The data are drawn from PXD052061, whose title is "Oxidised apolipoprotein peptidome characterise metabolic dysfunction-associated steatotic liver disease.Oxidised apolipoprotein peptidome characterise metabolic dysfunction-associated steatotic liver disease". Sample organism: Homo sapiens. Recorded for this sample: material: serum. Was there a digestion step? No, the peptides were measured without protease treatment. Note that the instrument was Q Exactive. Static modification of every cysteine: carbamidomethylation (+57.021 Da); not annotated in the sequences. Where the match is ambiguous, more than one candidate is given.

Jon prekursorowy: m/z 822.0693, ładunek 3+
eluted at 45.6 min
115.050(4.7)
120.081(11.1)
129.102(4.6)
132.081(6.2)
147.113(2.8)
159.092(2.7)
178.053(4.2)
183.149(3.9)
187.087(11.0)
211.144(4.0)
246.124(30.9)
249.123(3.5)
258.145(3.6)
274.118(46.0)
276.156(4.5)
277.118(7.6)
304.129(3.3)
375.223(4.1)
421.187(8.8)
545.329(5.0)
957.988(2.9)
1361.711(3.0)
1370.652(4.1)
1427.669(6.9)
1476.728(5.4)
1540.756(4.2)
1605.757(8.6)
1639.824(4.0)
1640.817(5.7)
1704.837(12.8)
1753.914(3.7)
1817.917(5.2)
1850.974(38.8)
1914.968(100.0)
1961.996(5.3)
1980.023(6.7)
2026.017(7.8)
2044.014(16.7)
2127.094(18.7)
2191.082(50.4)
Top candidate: SWFEPLVEDM(ox)QRQWAGLVEK (very strong, 98%)
Cleavages seen: 11 of 19 | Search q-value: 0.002 | Source protein: Apolipoprotein E (APOE, P02649) | Residues: 281-300 | Stretches of unproven order: S1-W2, D9-A15, G16-L17
Fragment assignments:
* 1914.968 = y16
* 2191.082 = y18
* 274.118 = b2
* 1850.974 = y16-CH4SO
* 246.124 = a2
* 2127.094 = y18-CH4SO
* 2044.014 = y17
* 1704.837 = y14
* 120.081 = F immonium
* 421.187 = b3
* 1605.757 = y13
* 2026.017 = y17-H2O
* 277.118 = int FE
* 1980.023 = y17-CH4SO
* 1476.728 = y12
* 1817.917 = y15
* 545.329 = y5
* 129.102 = y1-H2O
* 276.156 = y2
* 375.223 = y3
* 211.144 = int PL
* 183.149 = int PL-CO
* 1753.914 = y15-CH4SO
* 258.145 = y2-H2O
* 249.123 = int FE-CO
* 957.988 = y16^2
* 147.113 = y1
* 159.092 = W immonium